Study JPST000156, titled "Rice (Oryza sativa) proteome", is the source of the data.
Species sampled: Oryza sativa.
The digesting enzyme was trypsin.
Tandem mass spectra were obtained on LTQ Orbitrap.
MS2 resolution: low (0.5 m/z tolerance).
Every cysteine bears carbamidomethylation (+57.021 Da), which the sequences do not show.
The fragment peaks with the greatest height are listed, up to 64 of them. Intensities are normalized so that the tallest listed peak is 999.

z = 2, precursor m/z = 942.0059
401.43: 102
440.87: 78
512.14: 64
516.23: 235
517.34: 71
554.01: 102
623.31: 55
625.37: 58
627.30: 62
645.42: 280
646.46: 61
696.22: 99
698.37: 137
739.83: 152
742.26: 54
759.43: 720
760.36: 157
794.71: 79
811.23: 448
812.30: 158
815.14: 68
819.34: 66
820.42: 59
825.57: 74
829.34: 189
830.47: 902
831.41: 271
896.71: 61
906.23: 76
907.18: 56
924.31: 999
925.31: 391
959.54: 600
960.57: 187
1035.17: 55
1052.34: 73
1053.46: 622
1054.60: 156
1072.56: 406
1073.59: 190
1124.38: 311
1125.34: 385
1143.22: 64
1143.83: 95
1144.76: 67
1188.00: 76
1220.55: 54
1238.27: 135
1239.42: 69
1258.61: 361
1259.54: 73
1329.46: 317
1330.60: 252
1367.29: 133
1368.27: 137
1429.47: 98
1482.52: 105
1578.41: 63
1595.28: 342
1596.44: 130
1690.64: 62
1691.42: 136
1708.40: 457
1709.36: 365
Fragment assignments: y3 +LIR 401.43, y4 +D 516.23, y5 +E 645.42, y6 +N 759.43, y7 +A 830.47, y8 +E 959.54, y9 +L 1072.56, y10 +A 1143.83, y11 +D 1258.61, y12 +A 1329.46, y15++ +LDV 829.34, b6 625.37, b8 +DA 811.23, b9 +L 924.31, b10 +E 1053.46, b11 +A 1124.38, b14 +NED 1482.52, y5-H2O 627.30, y6-NH3 742.26, b12-H2O 1220.55, y4 isotope 517.34, y5 isotope 646.46, y6 isotope 760.36, b8 isotope 812.30, y7 isotope 831.41, b9 isotope 925.31, y8 isotope 960.57, b10 isotope 1054.60, y9 isotope 1073.59, y10 isotope 1144.76, y11 isotope 1259.54, y12 isotope 1330.60
Candidate: ILLDVADALEANEDLIR
Match confidence: 0.99
Other possibilities: n/a
Mods: none
Chemical formula: C82H139N21O29
Matched intensity: 69%
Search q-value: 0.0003
Residues the ladder does not order: L3-V5, L15-R17